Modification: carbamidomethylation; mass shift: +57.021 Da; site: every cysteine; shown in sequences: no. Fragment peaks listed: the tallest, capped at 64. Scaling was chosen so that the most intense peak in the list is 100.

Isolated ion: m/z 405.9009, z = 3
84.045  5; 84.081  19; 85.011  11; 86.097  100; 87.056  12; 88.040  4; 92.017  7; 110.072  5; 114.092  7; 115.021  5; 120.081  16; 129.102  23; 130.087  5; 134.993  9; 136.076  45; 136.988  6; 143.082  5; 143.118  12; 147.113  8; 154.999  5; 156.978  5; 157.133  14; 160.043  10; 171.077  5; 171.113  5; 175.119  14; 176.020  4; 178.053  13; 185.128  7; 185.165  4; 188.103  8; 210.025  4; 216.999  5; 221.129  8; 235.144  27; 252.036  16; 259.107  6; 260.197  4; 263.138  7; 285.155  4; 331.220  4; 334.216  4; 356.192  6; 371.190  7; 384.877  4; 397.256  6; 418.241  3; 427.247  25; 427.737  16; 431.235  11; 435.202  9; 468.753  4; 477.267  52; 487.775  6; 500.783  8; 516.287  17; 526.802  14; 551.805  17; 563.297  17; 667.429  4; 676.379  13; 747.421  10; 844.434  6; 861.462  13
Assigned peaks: 175.119 -> y1 +R, 435.202 -> y3 +ME, 563.297 -> y4 +K, 676.379 -> y5 +I, 747.421 -> y6 +A, 861.462 -> y7 +N, 431.235 -> y7²⁺, 487.775 -> y8²⁺ +L, 516.287 -> y9²⁺ +G, 551.805 -> y10²⁺ +A, 185.128 -> b2 +IA, 844.434 -> y7-NH3, 157.133 -> a2, 285.155 -> internal GLN, 356.192 -> internal AGLN, 84.045 -> immonium E-H2O, 84.081 -> immonium K-NH3, 86.097 -> immonium L/I, 87.056 -> immonium N
First choice: IAGLNAIKMER (prob. 0.99)
Modifications: none | Theoretical neutral mass: 1214.6805 Da | Precursor mass error: +0.3 ppm | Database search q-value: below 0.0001 | Order not shown by the fragments: M9-E10

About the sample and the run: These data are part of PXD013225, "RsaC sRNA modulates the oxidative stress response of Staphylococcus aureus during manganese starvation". Taxon: Staphylococcus aureus. Experimental condition: material: cytoplasmic proteins; method: label-free nanoLC-MS/MS. The digesting enzyme was trypsin.